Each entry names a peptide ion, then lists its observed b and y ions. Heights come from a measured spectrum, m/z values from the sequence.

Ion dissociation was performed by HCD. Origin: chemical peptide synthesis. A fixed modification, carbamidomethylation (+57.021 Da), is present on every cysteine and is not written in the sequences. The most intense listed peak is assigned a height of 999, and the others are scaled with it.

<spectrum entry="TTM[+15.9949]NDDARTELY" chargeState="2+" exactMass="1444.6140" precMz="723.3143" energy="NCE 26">
<peakList>
<p mz="182.081" i="440" label="y1"/>
<p mz="203.103" i="310" label="b2"/>
<p mz="295.165" i="490" label="y2"/>
<p mz="350.138" i="90" label="b3"/>
<p mz="424.208" i="20" label="y3"/>
<p mz="461.190" i="60" label="b8++"/>
<p mz="464.181" i="60" label="b4"/>
<p mz="511.714" i="90" label="b9++"/>
<p mz="525.255" i="60" label="y4"/>
<p mz="576.235" i="599" label="b10++"/>
<p mz="579.208" i="80" label="b5"/>
<p mz="622.267" i="450" label="y10++"/>
<p mz="632.777" i="360" label="b11++"/>
<p mz="672.790" i="210" label="y11++"/>
<p mz="681.357" i="240" label="y5"/>
<p mz="694.235" i="50" label="b6"/>
<p mz="752.394" i="450" label="y6"/>
<p mz="867.421" i="400" label="y7"/>
<p mz="921.373" i="140" label="b8"/>
<p mz="982.448" i="430" label="y8"/>
<p mz="1022.421" i="60" label="b9"/>
<p mz="1096.491" i="999" label="y9"/>
<p mz="1151.463" i="569" label="b10"/>
<p mz="1243.526" i="519" label="y10"/>
<p mz="1264.547" i="160" label="b11"/>
<p mz="1344.574" i="30" label="y11"/>
</peakList>
</spectrum>

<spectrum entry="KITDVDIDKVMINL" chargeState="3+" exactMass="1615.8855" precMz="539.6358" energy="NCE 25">
<peakList>
<p mz="132.102" i="769" label="y1"/>
<p mz="246.145" i="380" label="y2"/>
<p mz="359.229" i="80" label="y3"/>
<p mz="458.261" i="170" label="b4"/>
<p mz="490.269" i="50" label="y4"/>
<p mz="557.329" i="310" label="b5"/>
<p mz="564.319" i="210" label="b10++"/>
<p mz="629.839" i="959" label="b11++"/>
<p mz="672.356" i="899" label="b6"/>
<p mz="686.381" i="789" label="b12++"/>
<p mz="743.403" i="999" label="b13++"/>
<p mz="744.903" i="80" label="y13++"/>
<p mz="785.440" i="190" label="b7"/>
<p mz="832.460" i="150" label="y7"/>
<p mz="900.467" i="80" label="b8"/>
</peakList>
</spectrum>

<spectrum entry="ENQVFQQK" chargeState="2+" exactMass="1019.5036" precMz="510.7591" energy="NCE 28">
<peakList>
<p mz="147.113" i="100" label="y1"/>
<p mz="244.093" i="70" label="b2"/>
<p mz="275.171" i="170" label="y2"/>
<p mz="372.151" i="130" label="b3"/>
<p mz="389.216" i="40" label="y6++"/>
<p mz="403.230" i="170" label="y3"/>
<p mz="446.238" i="40" label="y7++"/>
<p mz="471.220" i="40" label="b4"/>
<p mz="550.298" i="999" label="y4"/>
<p mz="649.367" i="460" label="y5"/>
<p mz="777.425" i="190" label="y6"/>
</peakList>
</spectrum>

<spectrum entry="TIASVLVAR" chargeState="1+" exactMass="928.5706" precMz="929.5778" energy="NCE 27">
<peakList>
<p mz="175.119" i="999" label="y1"/>
<p mz="215.139" i="50" label="b2"/>
<p mz="246.156" i="150" label="y2"/>
<p mz="286.176" i="110" label="b3"/>
<p mz="345.224" i="110" label="y3"/>
<p mz="373.208" i="120" label="b4"/>
<p mz="458.309" i="150" label="y4"/>
<p mz="472.277" i="400" label="b5"/>
<p mz="557.377" i="200" label="y5"/>
<p mz="585.361" i="490" label="b6"/>
<p mz="644.409" i="60" label="y6"/>
<p mz="684.429" i="270" label="b7"/>
<p mz="715.446" i="50" label="y7"/>
<p mz="755.466" i="60" label="b8"/>
<p mz="828.530" i="80" label="y8"/>
</peakList>
</spectrum>

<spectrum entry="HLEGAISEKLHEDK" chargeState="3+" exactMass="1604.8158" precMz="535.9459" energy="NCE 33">
<peakList>
<p mz="147.113" i="340" label="y1"/>
<p mz="251.150" i="999" label="b2"/>
<p mz="262.140" i="539" label="y2"/>
<p mz="264.624" i="20" label="y4++"/>
<p mz="321.166" i="50" label="y5++"/>
<p mz="354.687" i="50" label="b7++"/>
<p mz="380.193" i="180" label="b3"/>
<p mz="385.214" i="120" label="y6++"/>
<p mz="391.182" i="170" label="y3"/>
<p mz="437.214" i="130" label="b4"/>
<p mz="449.735" i="50" label="y7++"/>
<p mz="483.256" i="10" label="b9++"/>
<p mz="493.251" i="290" label="y8++"/>
<p mz="508.251" i="919" label="b5"/>
<p mz="528.241" i="500" label="y4"/>
<p mz="539.798" i="90" label="b10++"/>
<p mz="549.793" i="90" label="y9++"/>
<p mz="585.312" i="80" label="y10++"/>
<p mz="608.328" i="150" label="b11++"/>
<p mz="613.822" i="160" label="y11++"/>
<p mz="621.336" i="370" label="b6"/>
<p mz="641.325" i="500" label="y5"/>
<p mz="672.849" i="220" label="b12++"/>
<p mz="678.344" i="480" label="y12++"/>
<p mz="708.367" i="150" label="b7"/>
<p mz="730.362" i="200" label="b13++"/>
<p mz="734.886" i="280" label="y13++"/>
<p mz="769.420" i="240" label="y6"/>
<p mz="837.410" i="170" label="b8"/>
<p mz="898.463" i="140" label="y7"/>
<p mz="965.505" i="100" label="b9"/>
<p mz="985.495" i="470" label="y8"/>
<p mz="1078.589" i="40" label="b10"/>
<p mz="1098.579" i="70" label="y9"/>
<p mz="1226.638" i="50" label="y11"/>
</peakList>
</spectrum>

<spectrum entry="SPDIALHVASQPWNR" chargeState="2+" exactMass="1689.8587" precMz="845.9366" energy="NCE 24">
<peakList>
<p mz="175.119" i="170" label="y1"/>
<p mz="300.119" i="230" label="b3"/>
<p mz="413.203" i="180" label="b4"/>
<p mz="484.240" i="240" label="b5"/>
<p mz="572.294" i="679" label="y4"/>
<p mz="597.324" i="290" label="b6"/>
<p mz="604.320" i="150" label="y10++"/>
<p mz="696.381" i="390" label="y12++"/>
<p mz="734.383" i="330" label="b7"/>
<p mz="753.894" i="210" label="y13++"/>
<p mz="787.385" i="330" label="y6"/>
<p mz="833.452" i="410" label="b8"/>
<p mz="858.422" i="999" label="y7"/>
<p mz="904.489" i="230" label="b9"/>
<p mz="957.490" i="559" label="y8"/>
<p mz="1094.549" i="859" label="y9"/>
<p mz="1119.579" i="380" label="b11"/>
<p mz="1207.633" i="190" label="y10"/>
<p mz="1278.670" i="220" label="y11"/>
</peakList>
</spectrum>

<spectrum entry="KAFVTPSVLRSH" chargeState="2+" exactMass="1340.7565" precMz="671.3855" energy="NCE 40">
<peakList>
<p mz="156.077" i="509" label="y1"/>
<p mz="200.139" i="120" label="b2"/>
<p mz="243.109" i="130" label="y2"/>
<p mz="347.208" i="160" label="b3"/>
<p mz="398.227" i="70" label="y7++"/>
<p mz="399.210" i="60" label="y3"/>
<p mz="446.276" i="100" label="b4"/>
<p mz="448.751" i="10" label="y8++"/>
<p mz="498.285" i="20" label="y9++"/>
<p mz="512.294" i="90" label="y4"/>
<p mz="547.324" i="40" label="b5"/>
<p mz="611.362" i="60" label="y5"/>
<p mz="698.394" i="130" label="y6"/>
<p mz="795.447" i="999" label="y7"/>
<p mz="896.495" i="490" label="y8"/>
<p mz="943.561" i="20" label="b9"/>
<p mz="995.563" i="250" label="y9"/>
<p mz="1142.632" i="180" label="y10"/>
<p mz="1213.669" i="150" label="y11"/>
</peakList>
</spectrum>

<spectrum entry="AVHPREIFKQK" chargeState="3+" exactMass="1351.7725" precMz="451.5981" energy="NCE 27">
<peakList>
<p mz="147.113" i="60" label="y1"/>
<p mz="171.113" i="80" label="b2"/>
<p mz="275.171" i="30" label="y2"/>
<p mz="308.172" i="200" label="b3"/>
<p mz="345.688" i="10" label="b6++"/>
<p mz="402.230" i="10" label="b7++"/>
<p mz="403.266" i="10" label="y3"/>
<p mz="523.311" i="889" label="y8++"/>
<p mz="539.811" i="50" label="b9++"/>
<p mz="550.335" i="20" label="y4"/>
<p mz="591.841" i="999" label="y9++"/>
<p mz="603.841" i="50" label="b10++"/>
<p mz="641.375" i="50" label="y10++"/>
<p mz="1078.616" i="10" label="b9"/>
</peakList>
</spectrum>

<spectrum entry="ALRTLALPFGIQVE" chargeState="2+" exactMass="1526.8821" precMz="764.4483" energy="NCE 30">
<peakList>
<p mz="148.060" i="170" label="y1"/>
<p mz="185.128" i="20" label="b2"/>
<p mz="247.129" i="240" label="y2"/>
<p mz="341.230" i="40" label="b3"/>
<p mz="370.245" i="20" label="b7++"/>
<p mz="375.187" i="120" label="y3"/>
<p mz="418.771" i="120" label="b8++"/>
<p mz="442.277" i="20" label="b4"/>
<p mz="492.305" i="40" label="b9++"/>
<p mz="520.816" i="330" label="b10++"/>
<p mz="545.293" i="10" label="y5"/>
<p mz="555.361" i="50" label="b5"/>
<p mz="577.358" i="70" label="b11++"/>
<p mz="626.398" i="190" label="b6"/>
<p mz="641.388" i="40" label="b12++"/>
<p mz="690.922" i="80" label="b13++"/>
<p mz="739.482" i="999" label="b7"/>
<p mz="789.414" i="260" label="y7"/>
<p mz="836.535" i="20" label="b8"/>
<p mz="902.498" i="40" label="y8"/>
<p mz="983.604" i="170" label="b9"/>
<p mz="1040.625" i="480" label="b10"/>
<p mz="1153.709" i="360" label="b11"/>
<p mz="1281.768" i="210" label="b12"/>
</peakList>
</spectrum>

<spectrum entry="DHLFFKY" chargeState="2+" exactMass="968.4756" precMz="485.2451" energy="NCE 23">
<peakList>
<p mz="182.081" i="849" label="y1"/>
<p mz="253.093" i="999" label="b2"/>
<p mz="310.176" i="200" label="y2"/>
<p mz="366.177" i="509" label="b3"/>
<p mz="394.708" i="200" label="b6++"/>
<p mz="427.732" i="310" label="y6++"/>
<p mz="457.245" i="130" label="y3"/>
<p mz="513.246" i="440" label="b4"/>
<p mz="604.313" i="380" label="y4"/>
<p mz="660.314" i="699" label="b5"/>
<p mz="717.397" i="579" label="y5"/>
<p mz="788.409" i="250" label="b6"/>
</peakList>
</spectrum>

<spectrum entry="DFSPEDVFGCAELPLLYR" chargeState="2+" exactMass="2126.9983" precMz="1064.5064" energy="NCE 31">
<peakList>
<p mz="175.119" i="180" label="y1"/>
<p mz="263.103" i="150" label="b2"/>
<p mz="338.182" i="220" label="y2"/>
<p mz="350.135" i="70" label="b3"/>
<p mz="447.187" i="10" label="b4"/>
<p mz="451.266" i="130" label="y3"/>
<p mz="564.350" i="30" label="y4"/>
<p mz="576.230" i="40" label="b5"/>
<p mz="661.403" i="989" label="y5"/>
<p mz="691.257" i="50" label="b6"/>
<p mz="774.487" i="380" label="y6"/>
<p mz="790.325" i="110" label="b7"/>
<p mz="889.943" i="180" label="y15++"/>
<p mz="903.530" i="230" label="y7"/>
<p mz="937.394" i="30" label="b8"/>
<p mz="974.567" i="310" label="y8"/>
<p mz="1134.598" i="250" label="y9"/>
<p mz="1191.619" i="929" label="y10"/>
<p mz="1338.688" i="999" label="y11"/>
<p mz="1437.756" i="130" label="y12"/>
<p mz="1552.783" i="110" label="y13"/>
<p mz="1681.825" i="20" label="y14"/>
<p mz="1778.878" i="40" label="y15"/>
</peakList>
</spectrum>